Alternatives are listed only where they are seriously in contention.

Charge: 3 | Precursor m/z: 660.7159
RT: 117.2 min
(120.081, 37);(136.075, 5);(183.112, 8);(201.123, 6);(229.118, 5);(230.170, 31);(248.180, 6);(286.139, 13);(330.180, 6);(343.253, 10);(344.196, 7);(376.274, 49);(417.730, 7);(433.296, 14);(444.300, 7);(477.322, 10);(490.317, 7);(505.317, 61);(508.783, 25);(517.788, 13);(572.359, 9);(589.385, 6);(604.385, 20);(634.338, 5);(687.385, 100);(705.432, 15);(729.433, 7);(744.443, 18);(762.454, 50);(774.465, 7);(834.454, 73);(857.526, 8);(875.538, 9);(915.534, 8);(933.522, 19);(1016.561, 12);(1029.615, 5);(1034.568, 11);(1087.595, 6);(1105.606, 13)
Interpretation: [TMT6plex]-ITQDFVTALGTVEK[TMT6plex]
Confidence in the match: very high
Modifications: a TMT 6/10/11-plex tag on the N-terminus and a TMT 6/10/11-plex tag on K14
Mass error: -4.3 ppm
Matched intensity: 80%
Measured neutral mass: 1979.126 Da
Marked peaks:
(120.081, 37) <F immonium>;(136.075, 5) <?>;(183.112, 8) <int. VT-H2O>;(201.123, 6) <int. VT>;(229.118, 5) <int. VE>;(230.170, 31) <tag ion>;(248.180, 6) <?>;(286.139, 13) <?>;(330.180, 6) <?>;(343.253, 10) <b1>;(344.196, 7) <?>;(376.274, 49) <y1>;(417.730, 7) <?>;(433.296, 14) <?>;(444.300, 7) <b2>;(477.322, 10) <?>;(490.317, 7) <?>;(505.317, 61) <y2>;(508.783, 25) <?>;(517.788, 13) <?>;(572.359, 9) <b3>;(589.385, 6) <?>;(604.385, 20) <y3>;(634.338, 5) <?>;(687.385, 100) <b4>;(705.432, 15) <y4>;(729.433, 7) <?>;(744.443, 18) <y5-H2O>;(762.454, 50) <y5>;(774.465, 7) <?>;(834.454, 73) <b5>;(857.526, 8) <y6-H2O>;(875.538, 9) <y6>;(915.534, 8) <?>;(933.522, 19) <b6>;(1016.561, 12) <b7-H2O>;(1029.615, 5) <y8-H2O>;(1034.568, 11) <b7>;(1087.595, 6) <b8-H2O>;(1105.606, 13) <b8>

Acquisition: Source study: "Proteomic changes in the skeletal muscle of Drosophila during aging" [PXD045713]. The sample was sourced from Drosophila melanogaster. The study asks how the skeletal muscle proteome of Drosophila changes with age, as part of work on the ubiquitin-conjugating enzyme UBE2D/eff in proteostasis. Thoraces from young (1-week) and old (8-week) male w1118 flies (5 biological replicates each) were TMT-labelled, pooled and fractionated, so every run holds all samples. Sample details: run type: fraction series; strain: w1118; material: thorax (skeletal muscle), male; mixed conditions: age 1 week and 8 weeks; fraction: 2. Cleaved with trypsin. Setup: Orbitrap Fusion, HCD.